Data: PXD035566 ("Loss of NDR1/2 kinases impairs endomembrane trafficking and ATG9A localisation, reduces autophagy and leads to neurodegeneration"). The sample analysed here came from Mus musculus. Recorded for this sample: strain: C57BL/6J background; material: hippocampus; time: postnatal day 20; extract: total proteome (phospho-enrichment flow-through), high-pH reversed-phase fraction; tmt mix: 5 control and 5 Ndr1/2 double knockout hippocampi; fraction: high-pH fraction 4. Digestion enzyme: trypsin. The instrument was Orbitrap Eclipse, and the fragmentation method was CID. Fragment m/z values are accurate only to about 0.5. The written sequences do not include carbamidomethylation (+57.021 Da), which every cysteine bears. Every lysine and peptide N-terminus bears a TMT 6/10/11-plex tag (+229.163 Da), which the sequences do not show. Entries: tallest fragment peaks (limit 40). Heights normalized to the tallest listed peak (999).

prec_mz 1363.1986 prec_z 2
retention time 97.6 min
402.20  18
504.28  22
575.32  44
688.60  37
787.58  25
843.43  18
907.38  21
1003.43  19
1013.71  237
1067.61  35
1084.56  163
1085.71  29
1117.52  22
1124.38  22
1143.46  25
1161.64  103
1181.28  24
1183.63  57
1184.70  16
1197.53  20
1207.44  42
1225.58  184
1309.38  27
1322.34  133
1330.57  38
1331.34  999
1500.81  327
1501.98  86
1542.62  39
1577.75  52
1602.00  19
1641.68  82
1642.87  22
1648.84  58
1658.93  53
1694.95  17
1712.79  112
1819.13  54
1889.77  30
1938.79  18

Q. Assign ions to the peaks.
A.
504.28	y2
575.32	y3
688.60	y4
787.58	y5
1013.71	y7
1084.56	y8
1183.63	y9
1500.81	y12
1658.93	y14
1819.13	y15
1889.77	y16
402.20	b2
907.38	b7
1124.38	b9
1225.58	b10
1322.34	b11
1542.62	b13
1641.68	b14
1712.79	b15
1938.79	b17
1207.44	b10-H2O
1197.53	a10
1085.71	y8 M+1
1184.70	y9 M+1
1501.98	y12 M+1
1642.87	b14 M+1

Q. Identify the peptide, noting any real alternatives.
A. {"GDVM[Oxidation]STACGTPGYVAPEVLAQK": 0.99}

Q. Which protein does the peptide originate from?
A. Calcium/calmodulin-dependent protein kinase type 1D (Camk1d, Q8BW96), residues 175 to 196.